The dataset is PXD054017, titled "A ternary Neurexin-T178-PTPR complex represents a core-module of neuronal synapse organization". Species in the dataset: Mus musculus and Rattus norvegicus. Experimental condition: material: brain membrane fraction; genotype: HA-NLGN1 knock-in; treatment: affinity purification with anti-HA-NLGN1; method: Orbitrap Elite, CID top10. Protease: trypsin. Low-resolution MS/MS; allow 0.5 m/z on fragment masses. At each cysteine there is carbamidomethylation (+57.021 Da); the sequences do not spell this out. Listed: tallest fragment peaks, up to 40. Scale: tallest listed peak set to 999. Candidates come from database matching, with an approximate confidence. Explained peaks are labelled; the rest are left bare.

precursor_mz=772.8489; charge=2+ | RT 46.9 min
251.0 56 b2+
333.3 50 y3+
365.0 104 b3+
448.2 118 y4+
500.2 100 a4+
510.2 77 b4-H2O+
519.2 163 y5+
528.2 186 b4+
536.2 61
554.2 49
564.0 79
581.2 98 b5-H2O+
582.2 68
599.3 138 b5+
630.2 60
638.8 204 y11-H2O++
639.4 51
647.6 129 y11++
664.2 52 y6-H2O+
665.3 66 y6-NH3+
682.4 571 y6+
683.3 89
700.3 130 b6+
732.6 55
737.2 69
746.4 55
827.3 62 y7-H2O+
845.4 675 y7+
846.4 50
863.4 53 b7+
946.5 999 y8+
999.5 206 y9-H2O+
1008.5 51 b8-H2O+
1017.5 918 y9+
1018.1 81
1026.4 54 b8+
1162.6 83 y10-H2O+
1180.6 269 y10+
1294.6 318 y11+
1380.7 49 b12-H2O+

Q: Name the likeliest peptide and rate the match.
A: SYNYATYYADSVK
Assignment confidence: high, 99%
Alternatives: n/a

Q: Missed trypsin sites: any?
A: It has none.

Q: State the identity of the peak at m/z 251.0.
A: The ion observed at m/z 251.0 is b2+. It represents the first 2 residues (SY), charge 1+.

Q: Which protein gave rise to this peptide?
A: Ig-like domain-containing protein (ENSRNOG00000067766, A0A8I6GL74, Rattus norvegicus), residues 73 to 85.